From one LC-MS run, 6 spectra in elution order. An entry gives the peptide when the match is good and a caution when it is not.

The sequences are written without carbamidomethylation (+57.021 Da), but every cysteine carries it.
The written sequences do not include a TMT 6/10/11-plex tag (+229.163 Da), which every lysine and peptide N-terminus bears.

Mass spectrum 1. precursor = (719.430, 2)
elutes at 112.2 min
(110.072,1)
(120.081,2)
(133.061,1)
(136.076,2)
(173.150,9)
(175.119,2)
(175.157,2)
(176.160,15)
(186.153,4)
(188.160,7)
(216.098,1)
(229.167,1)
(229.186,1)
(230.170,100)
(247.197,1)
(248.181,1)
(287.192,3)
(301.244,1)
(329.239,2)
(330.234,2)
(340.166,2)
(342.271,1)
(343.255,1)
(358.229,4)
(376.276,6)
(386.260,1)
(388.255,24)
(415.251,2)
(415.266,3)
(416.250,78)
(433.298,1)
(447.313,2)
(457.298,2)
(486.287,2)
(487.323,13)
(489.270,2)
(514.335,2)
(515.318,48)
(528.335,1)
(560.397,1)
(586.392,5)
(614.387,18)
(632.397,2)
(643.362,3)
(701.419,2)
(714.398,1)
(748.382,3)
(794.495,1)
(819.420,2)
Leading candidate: GAVADAYLAK as its M+1 isotope
Match probability: 0.90
Alternatives: none in contention
Formula: C60[13C]8H111N13[15N]2O18; Bonds covered: 9 of 9; Residues whose order the peaks leave open: none
Fragment ions: 136.08: Y immonium, 230.17: tag ion, 287.19: b1, 330.23: a2, 358.23: b2, 376.28: y1, 447.31: y2, 457.30: b3, 528.34: b4, 560.40: y3, 643.36: b5, 714.40: b6, 794.50: y5

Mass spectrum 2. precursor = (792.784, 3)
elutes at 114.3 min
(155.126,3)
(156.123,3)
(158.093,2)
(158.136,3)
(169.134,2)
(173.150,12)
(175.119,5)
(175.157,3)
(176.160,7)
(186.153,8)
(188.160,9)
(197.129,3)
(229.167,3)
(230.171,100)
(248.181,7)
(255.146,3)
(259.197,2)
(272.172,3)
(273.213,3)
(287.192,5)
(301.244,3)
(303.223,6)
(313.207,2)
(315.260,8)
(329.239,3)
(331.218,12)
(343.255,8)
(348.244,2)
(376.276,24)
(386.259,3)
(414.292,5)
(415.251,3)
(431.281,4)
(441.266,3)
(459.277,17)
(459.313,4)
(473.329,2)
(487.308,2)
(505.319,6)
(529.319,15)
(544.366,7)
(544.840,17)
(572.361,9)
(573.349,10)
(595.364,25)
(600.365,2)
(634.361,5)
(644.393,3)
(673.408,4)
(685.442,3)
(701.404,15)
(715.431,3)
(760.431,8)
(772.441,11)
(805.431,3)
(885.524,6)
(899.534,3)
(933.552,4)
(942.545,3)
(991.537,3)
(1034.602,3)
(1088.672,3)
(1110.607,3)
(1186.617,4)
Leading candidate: TQLEALGEDTPKEEK as its M+1 isotope
Match probability: 0.99
Alternatives: none in contention
Formula: C95[13C]12H178N21[15N]3O35; Bonds covered: 12 of 14; Residues whose order the peaks leave open: E8-D9, P11-K12
Fragment ions: 230.17: tag ion, 303.22: a1, 331.22: b1, 376.28: y1, 431.28: a2, 441.27: b2-H2O, 459.28: b2, 487.31: y2-H2O, 505.32: y2, 544.37: a3, 544.84: y5^2+, 572.36: b3, 595.36: y6^2+, 634.36: y3, 673.41: a4, 701.40: b4, 772.44: b5, 885.52: b6, 942.55: b7, 991.54: b14-H2O^2+, 1088.67: y5, 1186.62: b9

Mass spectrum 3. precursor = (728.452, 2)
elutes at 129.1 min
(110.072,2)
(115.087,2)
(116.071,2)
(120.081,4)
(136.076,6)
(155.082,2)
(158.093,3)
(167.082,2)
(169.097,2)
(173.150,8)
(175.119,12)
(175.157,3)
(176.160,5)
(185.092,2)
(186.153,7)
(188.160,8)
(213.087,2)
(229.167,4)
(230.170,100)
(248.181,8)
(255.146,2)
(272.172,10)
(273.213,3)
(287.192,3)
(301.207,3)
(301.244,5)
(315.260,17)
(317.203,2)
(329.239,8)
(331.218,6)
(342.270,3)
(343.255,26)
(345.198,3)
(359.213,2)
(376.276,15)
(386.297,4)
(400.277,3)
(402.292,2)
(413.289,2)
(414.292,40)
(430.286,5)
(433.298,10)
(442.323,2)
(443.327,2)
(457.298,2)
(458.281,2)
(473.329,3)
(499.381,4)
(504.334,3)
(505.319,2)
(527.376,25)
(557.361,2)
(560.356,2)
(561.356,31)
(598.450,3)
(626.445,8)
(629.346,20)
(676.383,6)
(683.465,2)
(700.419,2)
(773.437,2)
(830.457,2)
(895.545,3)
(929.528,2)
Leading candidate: IALVGPN(+0.98)GAGK
Match probability: 0.50
Alternatives: IAIVGPN(+0.98)GAGK [0.50]
The sequence fits with Ile and with Leu.
Fragment ions for the leading candidate: 155.08: internal GP, 185.09: internal PN(+0.98)-CO, 213.09: internal PN(+0.98), 230.17: tag ion, 315.26: a1, 343.26: b1, 376.28: y1, 386.30: a2, 414.29: b2, 433.30: y2, 499.38: a3, 504.33: y3, 527.38: b3, 561.36: y4, 598.45: a4, 626.45: b4, 676.38: y5, 683.47: b5, 773.44: y6, 830.46: y7, 895.55: b7, 929.53: y8

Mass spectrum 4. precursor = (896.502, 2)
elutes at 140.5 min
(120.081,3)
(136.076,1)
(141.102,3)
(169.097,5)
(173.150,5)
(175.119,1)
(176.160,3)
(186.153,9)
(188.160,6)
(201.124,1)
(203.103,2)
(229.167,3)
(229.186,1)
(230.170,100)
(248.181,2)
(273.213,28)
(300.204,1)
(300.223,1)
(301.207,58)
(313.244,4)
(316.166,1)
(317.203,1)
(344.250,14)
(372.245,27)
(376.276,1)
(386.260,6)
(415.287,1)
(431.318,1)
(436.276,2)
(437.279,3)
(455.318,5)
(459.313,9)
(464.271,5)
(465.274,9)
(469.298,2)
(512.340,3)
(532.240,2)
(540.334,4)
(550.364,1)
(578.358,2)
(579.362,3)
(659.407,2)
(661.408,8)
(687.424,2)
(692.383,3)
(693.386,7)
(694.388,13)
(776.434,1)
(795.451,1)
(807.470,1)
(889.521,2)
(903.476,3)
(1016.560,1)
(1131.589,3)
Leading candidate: AAPAFTDLDTKPS
Match probability: 0.99
Alternatives: none in contention
Formula: C75[13C]8H132N16[15N]2O25; Bonds covered: 8 of 12; Protein's organism: Emiliania huxleyi; Residues whose order the peaks leave open: F5-D7, T10-K11, P12-S13
Fragment ions: 120.08: F immonium, 141.10: internal AP-CO, 169.10: internal AP, 203.10: y2, 230.17: tag ion, 273.21: a1, 301.21: b1, 316.17: internal PAF, 344.25: a2, 372.25: b2, 431.32: internal TK-CO, 455.32: internal KP, 459.31: internal TK, 469.30: b3, 512.34: a4, 532.24: internal PAFTD, 540.33: b4, 661.41: y4, 687.42: internal LDTK, 776.43: y5, 795.45: b11^2+, 889.52: y6, 903.48: b7, 1016.56: b8, 1131.59: b9

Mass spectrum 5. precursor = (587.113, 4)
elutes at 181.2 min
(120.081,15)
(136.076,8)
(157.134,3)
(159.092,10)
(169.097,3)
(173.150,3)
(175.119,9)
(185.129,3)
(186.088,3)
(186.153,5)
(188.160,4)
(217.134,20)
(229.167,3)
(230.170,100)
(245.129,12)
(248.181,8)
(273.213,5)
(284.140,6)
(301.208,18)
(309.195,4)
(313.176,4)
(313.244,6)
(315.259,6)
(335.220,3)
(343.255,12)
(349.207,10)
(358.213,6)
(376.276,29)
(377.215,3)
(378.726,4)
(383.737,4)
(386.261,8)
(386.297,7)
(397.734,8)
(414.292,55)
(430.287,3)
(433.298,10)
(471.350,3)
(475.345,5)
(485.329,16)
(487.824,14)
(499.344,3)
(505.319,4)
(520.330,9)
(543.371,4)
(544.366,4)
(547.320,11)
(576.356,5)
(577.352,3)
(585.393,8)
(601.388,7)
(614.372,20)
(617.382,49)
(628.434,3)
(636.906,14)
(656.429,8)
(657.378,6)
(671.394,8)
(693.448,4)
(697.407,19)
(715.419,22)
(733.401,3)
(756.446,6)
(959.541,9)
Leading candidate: IAAETPFLANLKPSGK as its M+1 isotope
Match probability: 0.99
Alternatives: none in contention
Formula: C100[13C]12H185N22[15N]3O28; Bonds covered: 14 of 15; Residues whose order the peaks leave open: P6-F7
Fragment ions: 120.08: F immonium, 157.13: internal LA-CO, 185.13: internal LA, 186.09: internal AN, 217.13: internal PF-CO, 230.17: tag ion, 245.13: internal PF, 309.20: y4^2+, 315.26: a1, 343.26: b1, 358.21: internal PFL, 376.28: y1, 386.30: a2, 414.29: b2, 433.30: y2, 471.35: internal LK, 485.33: b3, 487.82: y5^2+, 520.33: y3, 544.37: y6^2+, 585.39: internal NLK, 601.39: y7^2+, 614.37: b4, 617.38: y4, 636.91: y8^2+, 656.43: internal ANLK, 693.45: y9^2+, 697.41: b5-H2O, 715.42: b5, 959.54: b7

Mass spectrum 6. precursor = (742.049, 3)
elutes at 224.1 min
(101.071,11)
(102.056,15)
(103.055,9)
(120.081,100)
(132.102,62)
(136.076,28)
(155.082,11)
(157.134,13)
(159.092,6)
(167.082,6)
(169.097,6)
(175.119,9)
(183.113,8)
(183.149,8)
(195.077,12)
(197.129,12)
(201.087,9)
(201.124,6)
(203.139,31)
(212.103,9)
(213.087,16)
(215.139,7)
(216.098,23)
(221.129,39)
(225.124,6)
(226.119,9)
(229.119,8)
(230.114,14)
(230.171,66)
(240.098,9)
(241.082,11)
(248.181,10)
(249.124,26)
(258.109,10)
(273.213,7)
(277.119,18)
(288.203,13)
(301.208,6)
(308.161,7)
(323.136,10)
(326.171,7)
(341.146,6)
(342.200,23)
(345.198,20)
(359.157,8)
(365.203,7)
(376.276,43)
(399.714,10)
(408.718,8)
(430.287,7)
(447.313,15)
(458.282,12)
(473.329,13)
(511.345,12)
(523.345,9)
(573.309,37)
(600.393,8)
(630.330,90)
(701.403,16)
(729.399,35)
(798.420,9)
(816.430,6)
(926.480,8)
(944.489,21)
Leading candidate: DIDGVSQVETQEITFEAL as its M+1 isotope
Match probability: 0.99
Alternatives: none in contention
Formula: C94[13C]4H156N21[15N]O36; Bonds covered: 9 of 17; Residues whose order the peaks leave open: V8-E16
Fragment ions: 101.07: Q immonium, 102.06: E immonium, 120.08: F immonium, 132.10: y1, 203.14: y2, 230.17: tag ion, 341.15: internal ETQ-H2O, 345.20: b1, 359.16: internal ETQ, 430.29: a2, 458.28: b2, 573.31: b3, 630.33: b4, 701.40: a5, 729.40: b5, 798.42: b6-H2O, 816.43: b6, 926.48: b7-H2O, 944.49: b7

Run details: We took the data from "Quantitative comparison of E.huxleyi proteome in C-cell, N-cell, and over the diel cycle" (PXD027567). Source organism: Emiliania huxleyi. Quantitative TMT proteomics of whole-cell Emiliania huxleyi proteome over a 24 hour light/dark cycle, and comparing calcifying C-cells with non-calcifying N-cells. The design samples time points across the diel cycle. Cells sonicated in SDS buffer, FASP/on-filter tryptic digest, TMT labelling, C18 desalting; nanoLC (EASY-nLC 1000, C18, 4 h gradient) on Q Exactive HF. enzyme=trypsin. Acquisition details: instrument Q Exactive HF, fragmentation HCD.